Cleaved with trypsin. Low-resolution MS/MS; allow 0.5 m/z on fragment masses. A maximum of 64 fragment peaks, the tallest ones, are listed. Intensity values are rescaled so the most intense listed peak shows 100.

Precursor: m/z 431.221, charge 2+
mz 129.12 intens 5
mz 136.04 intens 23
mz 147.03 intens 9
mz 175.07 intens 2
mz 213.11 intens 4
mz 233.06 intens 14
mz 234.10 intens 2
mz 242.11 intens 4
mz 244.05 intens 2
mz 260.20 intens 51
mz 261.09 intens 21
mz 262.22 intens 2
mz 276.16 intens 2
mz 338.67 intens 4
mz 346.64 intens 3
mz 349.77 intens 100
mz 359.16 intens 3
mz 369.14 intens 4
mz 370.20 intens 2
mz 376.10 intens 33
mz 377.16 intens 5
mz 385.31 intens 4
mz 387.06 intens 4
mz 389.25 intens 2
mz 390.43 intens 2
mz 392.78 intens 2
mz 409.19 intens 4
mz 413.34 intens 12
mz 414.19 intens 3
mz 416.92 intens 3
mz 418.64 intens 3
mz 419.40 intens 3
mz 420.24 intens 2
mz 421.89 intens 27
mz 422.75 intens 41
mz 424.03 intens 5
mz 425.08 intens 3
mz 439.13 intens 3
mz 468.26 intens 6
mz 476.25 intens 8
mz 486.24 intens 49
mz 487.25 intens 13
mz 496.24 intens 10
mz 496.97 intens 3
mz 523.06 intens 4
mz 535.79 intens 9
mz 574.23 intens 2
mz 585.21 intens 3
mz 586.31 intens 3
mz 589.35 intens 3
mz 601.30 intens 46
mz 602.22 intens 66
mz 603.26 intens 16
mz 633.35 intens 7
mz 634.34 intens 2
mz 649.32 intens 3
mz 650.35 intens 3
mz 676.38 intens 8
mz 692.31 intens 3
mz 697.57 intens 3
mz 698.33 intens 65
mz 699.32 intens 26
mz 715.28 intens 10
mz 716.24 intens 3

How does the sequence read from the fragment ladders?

Given a precursor m/z of 431.221 and a charge of 2+, the neutral mass equals 860.427 Da.

y ions read from the C-terminal end; the starting point is water plus a proton (19.018):
y1 147.03: +128.01 = K/Q
y2 260.20: +113.17 = L/I
y3 389.25: +129.05 = E
y4 486.24: +96.99 = P
y5 601.30: +115.06 = D
y6 698.33: +97.03 = P
Difference between MH+ and the last y ion: 163.10 = Y

b fragments, read from the N-terminus, starting with one proton (1.007):
b2 261.09: +260.08 = a mass that would fit E + M, or F + L/I, or L/I + M(+15.99), or P + Y
b3 376.10: +115.01 = D
b5 602.22: +226.12 = a mass that would fit E + P, or L/I + L/I
b6 715.28: +113.06 = L/I
Delta (MH+ - H2O - last b): 128.14 = K/Q

This spectrum was matched to YPDPEIK, which has a computed mass of 860.428 Da. The masses do not tell L from I or K from Q, so that choice is not read from the ladders.

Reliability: secure
Labelled peaks: 349.77 = y6^2, 602.22 = b5, 698.33 = y6, 260.20 = y2, 486.24 = y4, 601.30 = y5, 376.10 = b3, 699.32 = y6+i, 261.09 = b2, 603.26 = b5+i, 233.06 = a2, 487.25 = y4+i, 715.28 = b6, 147.03 = y1, 468.26 = y4-18, 377.16 = b3+i, 242.11 = y2-18, 716.24 = b6+i, 574.23 = a5, 389.25 = y3